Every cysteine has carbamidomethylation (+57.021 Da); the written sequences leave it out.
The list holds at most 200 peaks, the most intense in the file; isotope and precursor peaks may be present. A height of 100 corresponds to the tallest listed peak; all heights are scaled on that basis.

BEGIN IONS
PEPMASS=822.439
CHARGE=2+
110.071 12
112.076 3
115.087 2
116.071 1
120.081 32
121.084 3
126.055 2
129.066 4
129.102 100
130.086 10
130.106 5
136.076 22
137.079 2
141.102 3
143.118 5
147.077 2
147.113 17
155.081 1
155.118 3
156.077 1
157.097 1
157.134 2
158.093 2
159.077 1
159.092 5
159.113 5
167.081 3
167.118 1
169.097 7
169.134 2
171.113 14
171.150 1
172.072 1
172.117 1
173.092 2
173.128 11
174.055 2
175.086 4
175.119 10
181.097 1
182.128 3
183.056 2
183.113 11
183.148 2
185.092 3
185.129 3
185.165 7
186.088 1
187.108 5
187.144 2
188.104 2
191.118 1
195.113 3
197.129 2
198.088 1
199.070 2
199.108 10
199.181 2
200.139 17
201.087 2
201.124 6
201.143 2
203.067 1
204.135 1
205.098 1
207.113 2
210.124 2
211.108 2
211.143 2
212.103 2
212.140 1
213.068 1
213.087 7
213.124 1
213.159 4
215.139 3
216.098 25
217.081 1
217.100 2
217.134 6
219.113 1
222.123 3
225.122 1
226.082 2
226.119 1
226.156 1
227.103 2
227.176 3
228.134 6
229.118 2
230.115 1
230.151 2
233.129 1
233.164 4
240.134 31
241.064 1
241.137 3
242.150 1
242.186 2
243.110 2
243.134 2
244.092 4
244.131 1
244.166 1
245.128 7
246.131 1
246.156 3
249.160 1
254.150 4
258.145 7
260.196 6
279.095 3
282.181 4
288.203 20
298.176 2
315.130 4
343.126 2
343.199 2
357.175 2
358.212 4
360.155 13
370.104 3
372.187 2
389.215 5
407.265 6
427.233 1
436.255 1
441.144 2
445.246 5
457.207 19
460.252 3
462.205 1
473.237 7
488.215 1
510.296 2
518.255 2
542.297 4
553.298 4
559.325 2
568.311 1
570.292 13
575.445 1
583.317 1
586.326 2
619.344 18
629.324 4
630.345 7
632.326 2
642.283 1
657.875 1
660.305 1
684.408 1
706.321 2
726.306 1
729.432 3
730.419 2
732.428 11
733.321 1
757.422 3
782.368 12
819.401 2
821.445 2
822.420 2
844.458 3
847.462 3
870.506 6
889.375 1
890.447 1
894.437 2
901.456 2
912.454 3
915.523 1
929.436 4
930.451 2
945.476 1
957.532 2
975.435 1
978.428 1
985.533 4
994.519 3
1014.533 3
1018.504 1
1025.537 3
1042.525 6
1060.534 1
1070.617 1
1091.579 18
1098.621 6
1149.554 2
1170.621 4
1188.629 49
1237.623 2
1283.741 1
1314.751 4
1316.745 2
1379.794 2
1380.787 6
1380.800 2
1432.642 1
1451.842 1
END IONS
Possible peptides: {"[Formyl]-GIEKPPFDLPDFIK": "85%", "anything else": "15%"}
Explained intensity: 40% | Neutral mass: 1642.863 Da | Order not shown by the fragments: G1-I2, E3-K4, P10-D11
Identified fragments: 147.11: y1; 260.20: y2; 407.27: y3; 619.34: y5; 732.43: y6; 847.46: y7; 994.52: y8; 1091.58: y9; 1188.63: y10; 199.11: b2; 553.30: b5; 912.45: b8; 1025.54: b9; 129.10: y1-H2O; 130.09: y1-NH3; 242.19: y2-H2O; 1170.62: y10-H2O; 181.10: b2-H2O; 894.44: b8-H2O; 171.11: a2; 360.16: PFD internal; 457.21: PPFD internal; 473.24: PFDL internal; 570.29: PPFDL internal; 120.08: imm(F); 121.08: imm(F) M+1; 130.11: y1-H2O M+1; 172.12: a2 M+1

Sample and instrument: The study's record names Spodoptera frugiperda and Trichoplusia ni. Experimental condition: strain: Sf21; material: cells; extract: tryptic peptides, high pH reversed-phase prefractionated; method: MaxQuant Andromeda peak list, HCD FTMS. The protease here was trypsin. Charge deconvolution was applied to those fragments whose charge was readable.